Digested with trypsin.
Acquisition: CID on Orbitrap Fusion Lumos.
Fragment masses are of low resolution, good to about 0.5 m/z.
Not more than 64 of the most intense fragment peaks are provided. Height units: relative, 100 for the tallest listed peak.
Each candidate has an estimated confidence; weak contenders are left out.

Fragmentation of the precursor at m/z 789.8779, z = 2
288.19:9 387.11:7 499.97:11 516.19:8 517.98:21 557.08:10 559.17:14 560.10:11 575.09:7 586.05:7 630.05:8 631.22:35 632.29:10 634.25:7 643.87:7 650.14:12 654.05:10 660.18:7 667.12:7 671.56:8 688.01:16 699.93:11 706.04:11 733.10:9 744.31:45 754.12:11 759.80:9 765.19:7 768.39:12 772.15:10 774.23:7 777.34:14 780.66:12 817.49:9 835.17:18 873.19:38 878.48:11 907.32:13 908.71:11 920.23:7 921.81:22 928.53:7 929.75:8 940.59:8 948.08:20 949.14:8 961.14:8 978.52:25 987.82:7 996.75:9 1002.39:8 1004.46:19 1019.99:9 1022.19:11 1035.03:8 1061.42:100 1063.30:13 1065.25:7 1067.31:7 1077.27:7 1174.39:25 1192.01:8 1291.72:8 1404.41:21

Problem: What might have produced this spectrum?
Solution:
1. GSEMLGMELDEVIR: 99%

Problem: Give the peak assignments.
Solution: 288.19 is y(2), 387.11 is y(3), 499.97 is b(5)-H2O, 516.19 is y(4), 517.98 is b(5), 557.08 is b(6)-H2O, 575.09 is b(6), 631.22 is y(5), 632.29 is y(5) 13C, 688.01 is b(7)-H2O, 706.04 is b(7), 744.31 is y(6), 780.66 is p-H2O 2+, 835.17 is b(8), 873.19 is y(7), 920.23 is a(9), 948.08 is b(9), 949.14 is b(9) 13C, 1004.46 is y(8), 1061.42 is y(9), 1063.30 is b(10), 1174.39 is y(10), 1404.41 is b(13)

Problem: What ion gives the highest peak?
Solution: m/z 1061.42 is due to y(9), that is, the last 9 residues (GMELDEVIR), charge 1+.

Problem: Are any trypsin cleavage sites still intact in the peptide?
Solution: Zero missed sites.